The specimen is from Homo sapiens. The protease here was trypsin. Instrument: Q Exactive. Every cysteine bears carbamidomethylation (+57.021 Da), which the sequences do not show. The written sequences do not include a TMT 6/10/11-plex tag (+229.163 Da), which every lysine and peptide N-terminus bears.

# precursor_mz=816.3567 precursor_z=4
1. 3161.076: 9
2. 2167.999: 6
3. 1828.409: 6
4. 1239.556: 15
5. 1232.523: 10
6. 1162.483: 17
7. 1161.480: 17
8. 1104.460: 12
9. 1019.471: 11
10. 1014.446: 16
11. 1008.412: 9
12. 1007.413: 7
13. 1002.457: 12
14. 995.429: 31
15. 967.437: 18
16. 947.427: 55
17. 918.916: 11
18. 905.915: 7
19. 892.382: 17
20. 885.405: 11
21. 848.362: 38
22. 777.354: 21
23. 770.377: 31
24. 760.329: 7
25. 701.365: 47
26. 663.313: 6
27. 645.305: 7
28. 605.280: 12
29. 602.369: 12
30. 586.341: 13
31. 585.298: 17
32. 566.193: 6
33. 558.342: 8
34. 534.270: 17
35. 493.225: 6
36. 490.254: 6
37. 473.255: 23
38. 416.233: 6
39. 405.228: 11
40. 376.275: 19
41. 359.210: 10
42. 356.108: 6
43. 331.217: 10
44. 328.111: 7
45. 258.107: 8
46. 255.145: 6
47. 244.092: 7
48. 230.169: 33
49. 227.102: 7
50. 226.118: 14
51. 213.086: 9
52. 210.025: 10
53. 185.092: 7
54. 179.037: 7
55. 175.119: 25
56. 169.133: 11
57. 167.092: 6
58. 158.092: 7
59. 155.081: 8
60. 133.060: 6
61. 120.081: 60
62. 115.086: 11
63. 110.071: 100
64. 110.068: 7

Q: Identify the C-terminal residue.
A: Arginine, written R.

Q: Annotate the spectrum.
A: 175.119: y1 +R; 405.228: y3 +VM; 534.270: y4 +E; 663.313: y5 +E; 777.354: y6 +N; 892.382: y7 +D; 1007.413: y8 +D; 1104.460: y9 +P; 1161.480: y10 +G; 1232.523: y11 +A; 359.210: b1 +E; 416.233: b2 +G; 473.255: b3 +G; 586.341: b4 +I; 701.365: b5 +D; 947.427: b7 +MD; 918.916: b14++; 158.092: y1-NH3; 645.305: y5-H2O; 760.329: y6-NH3; 331.217: a1; 558.342: a4; 155.081: int GP; 185.092: int PD-CO; 213.086: int PD; 226.118: int AGP; 244.092: int NE; 258.107: int QE; 328.111: int PDD; 110.071: immonium H; 120.081: immonium F; 230.169: tag ion; 1008.412: y8 isotope; 1162.483: y10 isotope

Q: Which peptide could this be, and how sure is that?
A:
- EGGIDMDAFQEREEGHAGPDDNEEVMR, 90%

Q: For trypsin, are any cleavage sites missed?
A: Total missed: 1 (after R12).